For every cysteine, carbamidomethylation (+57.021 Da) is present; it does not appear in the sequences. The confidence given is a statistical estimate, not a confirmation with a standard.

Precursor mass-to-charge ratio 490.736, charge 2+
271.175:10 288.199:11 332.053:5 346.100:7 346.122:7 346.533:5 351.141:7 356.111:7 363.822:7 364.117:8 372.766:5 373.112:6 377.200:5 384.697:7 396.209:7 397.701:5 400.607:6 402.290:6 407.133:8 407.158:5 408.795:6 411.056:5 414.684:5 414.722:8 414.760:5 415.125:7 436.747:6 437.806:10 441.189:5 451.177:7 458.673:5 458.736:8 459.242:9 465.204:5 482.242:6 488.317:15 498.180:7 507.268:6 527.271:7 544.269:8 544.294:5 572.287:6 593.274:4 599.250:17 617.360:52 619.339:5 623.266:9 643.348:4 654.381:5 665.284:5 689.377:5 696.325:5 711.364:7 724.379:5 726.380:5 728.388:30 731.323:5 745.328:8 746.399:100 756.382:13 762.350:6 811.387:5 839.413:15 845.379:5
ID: SM(ox)EESIIR
Confidence: almost certain
PTMs: oxidation on M2
Elemental formula: C39H69N11O16S
Matched intensity: 41%
Backbone bonds with an ion: 4 of 7
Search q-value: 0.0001
Protein: Major vault protein (MVP, Q3SYU9)
Protein positions: 2-9
Measured neutral mass: 979.457 Da
Order not fixed by the main ion series: S1-M2, S5-I6, I7-R8
Fragment matches:
271.175 10 y_2-NH3
288.199 11 y_2
332.053 5 unknown
346.100 7 b_3-H2O
346.122 7 EES internal
346.533 5 unknown
351.141 7 unknown
356.111 7 unknown
363.822 7 unknown
364.117 8 b_3
372.766 5 unknown
373.112 6 unknown
377.200 5 unknown
384.697 7 unknown
396.209 7 unknown
397.701 5 unknown
400.607 6 unknown
402.290 6 unknown
407.133 8 unknown
407.158 5 unknown
408.795 6 unknown
411.056 5 unknown
414.684 5 unknown
414.722 8 unknown
414.760 5 unknown
415.125 7 unknown
436.747 6 unknown
437.806 10 unknown
441.189 5 unknown
451.177 7 unknown
458.673 5 unknown
458.736 8 parent-CH4SO++
459.242 9 unknown
465.204 5 unknown
482.242 6 unknown
488.317 15 y_4
498.180 7 unknown
507.268 6 unknown
527.271 7 unknown
544.269 8 unknown
544.294 5 unknown
572.287 6 unknown
593.274 4 unknown
599.250 17 unknown
617.360 52 y_5
619.339 5 unknown
623.266 9 unknown
643.348 4 unknown
654.381 5 unknown
665.284 5 unknown
689.377 5 unknown
696.325 5 unknown
711.364 7 unknown
724.379 5 unknown
726.380 5 unknown
728.388 30 y_6-H2O
731.323 5 unknown
745.328 8 unknown
746.399 100 y_6
756.382 13 unknown
762.350 6 unknown
811.387 5 unknown
839.413 15 unknown
845.379 5 unknown

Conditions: The biological source of the sample is Bos taurus. The digesting enzyme was trypsin. Spectrometer: timsTOF.